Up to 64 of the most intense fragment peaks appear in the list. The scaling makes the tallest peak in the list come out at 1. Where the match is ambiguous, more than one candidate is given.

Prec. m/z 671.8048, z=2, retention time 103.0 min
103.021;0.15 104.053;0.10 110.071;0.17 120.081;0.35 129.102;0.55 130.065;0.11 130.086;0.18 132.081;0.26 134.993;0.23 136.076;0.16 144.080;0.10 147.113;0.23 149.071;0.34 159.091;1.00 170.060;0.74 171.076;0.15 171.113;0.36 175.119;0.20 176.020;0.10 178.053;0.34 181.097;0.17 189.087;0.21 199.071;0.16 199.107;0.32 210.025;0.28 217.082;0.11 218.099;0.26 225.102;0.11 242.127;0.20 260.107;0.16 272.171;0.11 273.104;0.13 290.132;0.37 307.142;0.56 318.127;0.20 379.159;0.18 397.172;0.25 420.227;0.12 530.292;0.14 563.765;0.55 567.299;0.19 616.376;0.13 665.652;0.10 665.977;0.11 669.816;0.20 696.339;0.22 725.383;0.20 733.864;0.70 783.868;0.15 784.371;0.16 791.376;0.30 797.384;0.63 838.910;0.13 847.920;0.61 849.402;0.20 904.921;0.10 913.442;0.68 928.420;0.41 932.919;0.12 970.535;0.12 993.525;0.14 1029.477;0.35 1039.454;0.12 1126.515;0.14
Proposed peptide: ESPTMTEFLC[Carbamidomethyl]K
Assignment confidence: 99%
Other candidates: -
Mods: carbamidomethylation on C10
Calculated mass: 1341.5945 Da
Intensity explained: 32%
Cleavages seen: 9 of 10
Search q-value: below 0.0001
From protein: 1-acyl-sn-glycerol-3-phosphate acyltransferase epsilon (AGPAT5, Q9NUQ2)
Observed mass: 1341.595 Da
Peak assignments: imm. M (104.05); imm. F (120.08); y1-H2O (129.10); y1-NH3 (130.09); y1 (147.11); a2 (189.09); b2-H2O (199.07); b2 (217.08); y2 (307.14); b4-H2O (397.17); y3 (420.23); y9 2+ (563.77); y4 (567.30); y5 (696.34); y6 (797.38); y7 (928.42); y8 (1029.48); y9 (1126.52)

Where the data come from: Species listed for the study: Homo sapiens and Mus musculus. The protein sample was treated with trypsin for digestion. Analysis was carried out on Q Exactive.